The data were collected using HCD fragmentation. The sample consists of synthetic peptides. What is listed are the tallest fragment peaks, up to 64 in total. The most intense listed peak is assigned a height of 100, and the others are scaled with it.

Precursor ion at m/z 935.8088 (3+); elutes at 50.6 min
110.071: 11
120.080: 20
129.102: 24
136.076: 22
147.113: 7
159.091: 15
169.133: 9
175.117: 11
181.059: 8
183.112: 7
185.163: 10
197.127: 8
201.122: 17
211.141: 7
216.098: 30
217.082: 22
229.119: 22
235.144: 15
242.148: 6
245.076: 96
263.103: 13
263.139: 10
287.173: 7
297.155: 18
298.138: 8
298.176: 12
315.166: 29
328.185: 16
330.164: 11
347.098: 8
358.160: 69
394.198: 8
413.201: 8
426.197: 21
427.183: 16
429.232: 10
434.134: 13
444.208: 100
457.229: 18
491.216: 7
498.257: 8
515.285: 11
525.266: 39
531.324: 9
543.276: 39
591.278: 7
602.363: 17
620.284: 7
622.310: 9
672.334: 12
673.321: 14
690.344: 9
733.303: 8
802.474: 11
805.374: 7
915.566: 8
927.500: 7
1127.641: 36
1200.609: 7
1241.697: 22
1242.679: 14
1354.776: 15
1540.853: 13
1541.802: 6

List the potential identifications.
DELVYVSC[Carbamidomethyl]GELWINPDLSIAQQKK
Estimated probability: 99%

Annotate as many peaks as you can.
y1 +K (147.11), y4 +QQK (531.32), y5 +A (602.36), y7 +SI (802.47), y8 +L (915.57), y10 +PD (1127.64), y11 +N (1241.70), y12 +I (1354.78), y13 +W (1540.85), b2 +DE (245.08), b3 +L (358.16), b4 +V (457.23), b5 +Y (620.28), y1-H2O (129.10), a2 (217.08), a3 (330.16), a4 (429.23), int(PDLS) (413.20), int(SC[Carbamidomethyl]GE) (434.13), immonium Y (136.08), immonium W (159.09)

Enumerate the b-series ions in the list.
b2, b3, b4 and b5.

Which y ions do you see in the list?
y1, y4, y5, y7, y8, y10, y11, y12 and y13.